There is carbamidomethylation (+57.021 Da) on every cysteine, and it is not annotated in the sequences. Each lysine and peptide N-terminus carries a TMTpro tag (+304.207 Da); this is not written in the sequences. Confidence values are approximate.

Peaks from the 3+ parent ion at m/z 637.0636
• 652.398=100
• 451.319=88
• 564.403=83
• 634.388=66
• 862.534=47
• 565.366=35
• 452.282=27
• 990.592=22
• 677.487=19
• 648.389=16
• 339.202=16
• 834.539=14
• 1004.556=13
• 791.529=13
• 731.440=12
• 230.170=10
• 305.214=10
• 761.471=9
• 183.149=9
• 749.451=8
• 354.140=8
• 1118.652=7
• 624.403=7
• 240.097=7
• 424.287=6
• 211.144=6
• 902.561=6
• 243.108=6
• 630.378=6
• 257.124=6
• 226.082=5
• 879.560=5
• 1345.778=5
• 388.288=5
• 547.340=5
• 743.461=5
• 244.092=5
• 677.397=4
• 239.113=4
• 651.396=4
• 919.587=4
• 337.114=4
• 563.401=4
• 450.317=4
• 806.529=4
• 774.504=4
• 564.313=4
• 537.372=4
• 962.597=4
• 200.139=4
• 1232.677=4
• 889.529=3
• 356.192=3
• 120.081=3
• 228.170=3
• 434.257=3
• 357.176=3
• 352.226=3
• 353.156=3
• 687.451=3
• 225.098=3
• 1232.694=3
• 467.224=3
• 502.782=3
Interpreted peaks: y_1 at 451.319; y_2 at 564.403; y_3 at 677.487; y_4 at 791.529; y_5 at 919.587; b_1 at 452.282; b_2 at 565.366; b_3 at 652.398; b_4 at 749.451; b_5 at 862.534; b_6 at 990.592; b_7 at 1118.652; b_8 at 1232.694; b_9 at 1345.778; y_4-NH3 at 774.504; y_5-NH3 at 902.561; b_3-H2O at 634.388; b_4-H2O at 731.440; a_1 at 424.287; a_2 at 537.372; a_3 at 624.403; a_5 at 834.539; a_6 at 962.597; int PL-CO at 183.149; int PL at 211.144; int QN at 243.108; int QQ at 257.124; int PLQ at 339.202; int QNL at 356.192; imm. F at 120.081; whole tag at 305.214
Call: FLSPLQQNLLK - high
Modified residues: only the fixed ones
Monoisotopic mass: 1908.1694 Da
Explained intensity: 79%
Bonds covered: 10 of 10
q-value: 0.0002

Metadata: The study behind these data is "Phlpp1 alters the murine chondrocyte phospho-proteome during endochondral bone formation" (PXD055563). Organism of origin: Mus musculus. Experimental condition: material: chondrocytes; extract: total protein (unenriched); fraction: 03. Protease used: trypsin. Spectra from Orbitrap Fusion Lumos.